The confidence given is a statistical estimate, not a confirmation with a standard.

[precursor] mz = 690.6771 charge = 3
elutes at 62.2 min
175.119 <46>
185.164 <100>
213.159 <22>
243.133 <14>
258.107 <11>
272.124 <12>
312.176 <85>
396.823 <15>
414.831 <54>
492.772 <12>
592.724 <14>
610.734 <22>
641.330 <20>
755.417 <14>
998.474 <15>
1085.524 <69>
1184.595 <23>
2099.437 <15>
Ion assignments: [(175.119, "y1"), (185.164, "a2"), (213.159, "b2"), (243.133, "internal-LE"), (258.107, "internal-EQ"), (272.124, "internal-VGD"), (312.176, "y2"), (641.330, "y5"), (998.474, "y8"), (1085.524, "y9"), (1184.595, "y10")]
Best candidate: IVGDLEQMVSEDITLDHR
Estimated confidence: very likely, 90%
Other possibilities: none found
PTMs: none; Formula: C87H144N24O32S; Theoretical neutral mass: 2069.0099 Da; Share of listed intensity explained: 74%; Neutral mass: 2069.009 Da

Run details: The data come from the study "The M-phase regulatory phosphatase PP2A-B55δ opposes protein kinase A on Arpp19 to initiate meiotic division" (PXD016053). Species: Xenopus laevis. Protein cleavage by trypsin. Note that the instrument was Q Exactive Plus.